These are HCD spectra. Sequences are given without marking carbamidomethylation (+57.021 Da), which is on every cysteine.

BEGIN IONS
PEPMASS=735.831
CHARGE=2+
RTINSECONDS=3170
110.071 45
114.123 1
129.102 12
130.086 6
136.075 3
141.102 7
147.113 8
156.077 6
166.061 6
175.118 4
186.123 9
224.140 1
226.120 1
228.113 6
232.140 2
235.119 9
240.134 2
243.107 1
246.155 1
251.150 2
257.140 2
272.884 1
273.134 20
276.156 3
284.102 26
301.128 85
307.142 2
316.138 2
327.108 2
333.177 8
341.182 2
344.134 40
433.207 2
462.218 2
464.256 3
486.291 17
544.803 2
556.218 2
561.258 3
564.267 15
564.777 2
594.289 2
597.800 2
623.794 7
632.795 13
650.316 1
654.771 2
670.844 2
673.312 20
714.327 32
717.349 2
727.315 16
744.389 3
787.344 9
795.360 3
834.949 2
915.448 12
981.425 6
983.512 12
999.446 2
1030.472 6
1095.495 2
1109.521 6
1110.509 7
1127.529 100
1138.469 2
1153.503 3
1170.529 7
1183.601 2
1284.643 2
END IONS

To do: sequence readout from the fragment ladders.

The precursor at m/z 735.831, charge 2+, has a neutral mass of 1469.647 Da.

Reading the y ions from the C-terminus, with water plus a proton (19.018) as the start:
y1 147.113: +128.095 = K
y2 276.156: +129.043 = E
y3 333.177: +57.021 = G
y4 462.218: +129.041 = E
y6 673.312: +211.094 = tentatively N + P, order unknown
y7 787.344: +114.032 = N
y8 915.448: +128.104 = K
y9 1030.472: +115.024 = D
y10 1127.529: +97.057 = P
Step from the final y ion to the whole peptide (MH+): 343.13 = residues not identified by this step

b ions read from the N-terminal end; the starting point is a proton (1.007):
b 344.134: +343.127 = residues not identified by this step
b 556.218: +212.084 = tentatively D + P, order unknown

The steps fix <343.127>PDKN<211.094>EGEK, where a mass stands for residues that they leave open.

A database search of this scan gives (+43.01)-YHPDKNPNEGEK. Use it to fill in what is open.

343.127 Da is (+43.01)-YH, whose residues add up to 343.128.
211.094 Da is PN, whose residues add up to 211.096.
Whole peptide: calculated 1469.654 Da, measured 1469.647.

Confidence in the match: firm
Fragment assignments: 147.113 = y1 | 276.156 = y2 | 333.177 = y3 | 462.218 = y4 | 673.312 = y6 | 787.344 = y7 | 915.448 = y8 | 1030.472 = y9 | 1127.529 = y10 | 564.267 = y10++ | 632.795 = y11++ | 344.134 = b2 | 556.218 = b4 | 1138.469 = b9 | 129.102 = y1-H2O | 130.086 = y1-NH3 | 1109.521 = y10-H2O | 1110.509 = y10-NH3 | 623.794 = y11-H2O++ | 316.138 = a2 | 727.315 = prec-NH3++ | 235.119 = int(HP) | 341.182 = int(PDK) | 110.071 = Imm-H | 136.075 = Imm-Y